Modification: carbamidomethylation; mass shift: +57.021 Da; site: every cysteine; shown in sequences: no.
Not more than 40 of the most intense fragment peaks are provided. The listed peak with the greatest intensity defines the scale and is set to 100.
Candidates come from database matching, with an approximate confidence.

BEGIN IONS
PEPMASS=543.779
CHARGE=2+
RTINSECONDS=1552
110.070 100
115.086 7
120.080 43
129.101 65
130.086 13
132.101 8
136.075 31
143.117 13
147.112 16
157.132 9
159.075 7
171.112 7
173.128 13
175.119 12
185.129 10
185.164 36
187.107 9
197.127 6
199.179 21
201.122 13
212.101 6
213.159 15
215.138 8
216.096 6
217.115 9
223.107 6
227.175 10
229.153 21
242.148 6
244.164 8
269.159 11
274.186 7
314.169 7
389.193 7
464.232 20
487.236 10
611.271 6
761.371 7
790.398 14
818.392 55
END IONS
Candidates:
1. MTRPAFGGHL 60%
2. something unlisted 40%
Observed mass: 1085.543 Da
Peak annotations: imm H (110.070), imm F (120.080), y1 (132.101), y2 (269.159), b3 (389.193), b7 (761.371), a8 (790.398), b8 (818.392)

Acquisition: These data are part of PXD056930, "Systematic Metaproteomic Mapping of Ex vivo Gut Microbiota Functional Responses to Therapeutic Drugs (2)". Ex vivo fecal microbiota cultured with drugs; proteins trypsin-digested; label-free nanoLC-MS/MS on C18 tip column, 1 h gradient, Orbitrap Exploris 480, DDA top-15 HCD. Conditions of this sample: organism: human gut metagenome; material: feces (ex vivo cultured gut microbiota). Proteolysis was carried out with trypsin. Acquisition: HCD on Orbitrap Exploris 480.